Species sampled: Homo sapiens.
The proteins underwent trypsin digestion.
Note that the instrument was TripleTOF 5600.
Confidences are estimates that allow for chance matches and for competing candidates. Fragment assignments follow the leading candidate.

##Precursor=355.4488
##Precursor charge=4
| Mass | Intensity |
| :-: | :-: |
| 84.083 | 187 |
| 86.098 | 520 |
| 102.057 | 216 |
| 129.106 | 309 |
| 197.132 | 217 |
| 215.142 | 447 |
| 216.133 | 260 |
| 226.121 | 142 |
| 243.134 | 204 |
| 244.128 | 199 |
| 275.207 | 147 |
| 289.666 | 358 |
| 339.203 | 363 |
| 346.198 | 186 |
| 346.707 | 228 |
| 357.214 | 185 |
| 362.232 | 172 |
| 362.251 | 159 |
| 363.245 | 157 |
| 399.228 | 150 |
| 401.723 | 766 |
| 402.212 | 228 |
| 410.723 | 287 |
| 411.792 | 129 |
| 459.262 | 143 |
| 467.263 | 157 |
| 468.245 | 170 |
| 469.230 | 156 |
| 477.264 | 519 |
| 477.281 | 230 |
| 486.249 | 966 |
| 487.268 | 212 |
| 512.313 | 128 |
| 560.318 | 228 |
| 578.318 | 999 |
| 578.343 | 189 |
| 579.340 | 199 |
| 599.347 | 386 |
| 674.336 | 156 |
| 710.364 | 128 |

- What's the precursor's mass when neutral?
  1417.766 Da, from (m/z − 1.00728) × 4.

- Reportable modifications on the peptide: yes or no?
  No reportable modification.

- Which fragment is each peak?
  275.207 [y2], 477.264 [y4], 578.318 [y5], 289.666 [y5(2+)], 346.198 [y6(2+)], 410.723 [y7(2+)], 467.263 [y8(2+)], 244.128 [b2], 357.214 [b3], 486.249 [b4], 599.347 [b5], 459.262 [y4-H2O], 401.723 [y7-H2O(2+)], 402.212 [y7-NH3(2+)], 226.121 [b2-H2O], 339.203 [b3-H2O], 468.245 [b4-H2O], 469.230 [b4-NH3], 710.364 [b6-H2O], 216.133 [a2], 243.134 [int. LE], 86.098 [immonium L/I]

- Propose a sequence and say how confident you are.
  * DKLELEITDSKK	99%

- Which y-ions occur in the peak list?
  y2, y4, y5, y6, y7 and y8.

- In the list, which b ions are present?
  b2, b3, b4 and b5.

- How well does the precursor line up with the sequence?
  Calculation gives m/z 355.4489, hence an error of -0.2 ppm.

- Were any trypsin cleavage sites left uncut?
  2 missed: after K2 and K11.